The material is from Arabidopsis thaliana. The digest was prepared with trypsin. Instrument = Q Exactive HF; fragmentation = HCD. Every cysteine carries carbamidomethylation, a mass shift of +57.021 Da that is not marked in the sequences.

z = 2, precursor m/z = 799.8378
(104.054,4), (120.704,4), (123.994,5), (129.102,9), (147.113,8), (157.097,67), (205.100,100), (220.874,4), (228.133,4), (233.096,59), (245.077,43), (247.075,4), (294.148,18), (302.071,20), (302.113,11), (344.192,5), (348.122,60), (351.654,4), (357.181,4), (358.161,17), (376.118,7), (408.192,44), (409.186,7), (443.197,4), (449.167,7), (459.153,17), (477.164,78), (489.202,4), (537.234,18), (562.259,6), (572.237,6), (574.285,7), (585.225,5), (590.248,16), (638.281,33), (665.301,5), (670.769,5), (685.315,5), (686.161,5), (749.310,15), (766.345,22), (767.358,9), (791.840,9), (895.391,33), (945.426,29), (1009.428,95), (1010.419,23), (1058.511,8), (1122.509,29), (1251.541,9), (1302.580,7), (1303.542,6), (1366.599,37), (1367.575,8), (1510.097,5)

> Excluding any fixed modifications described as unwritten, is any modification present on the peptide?
Modified: yes (oxidation on M12).

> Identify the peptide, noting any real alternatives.
TMDEINEQTENM(+15.99)K
Reliability: confident
Runners-up: none

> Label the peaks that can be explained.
[(104.054, "immonium M"), (129.102, "y1-H2O"), (147.113, "y1"), (205.100, "a2"), (228.133, "internal IN"), (233.096, "b2"), (245.077, "internal DE"), (247.075, "internal MD"), (294.148, "y2"), (344.192, "y3-CH4SO"), (348.122, "b3"), (358.161, "internal DEI"), (376.118, "internal MDE"), (408.192, "y3"), (449.167, "a4"), (459.153, "b4-H2O"), (477.164, "b4"), (489.202, "internal MDEI"), (537.234, "y4"), (572.237, "b5-H2O"), (574.285, "y5-CH4SO"), (590.248, "b5"), (638.281, "y5"), (749.310, "y12(2+)"), (766.345, "y6"), (895.391, "y7"), (945.426, "y8-CH4SO"), (1009.428, "y8"), (1058.511, "y9-CH4SO"), (1122.509, "y9"), (1251.541, "y10"), (1302.580, "y11-CH4SO")]

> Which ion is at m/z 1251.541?
m/z 1251.541 = y10; the last 10 residues (EINEQTENMK), charge 1+.

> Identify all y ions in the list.
y1, y2, y3, y4, y5, y6, y7, y8, y9, y10 and y12.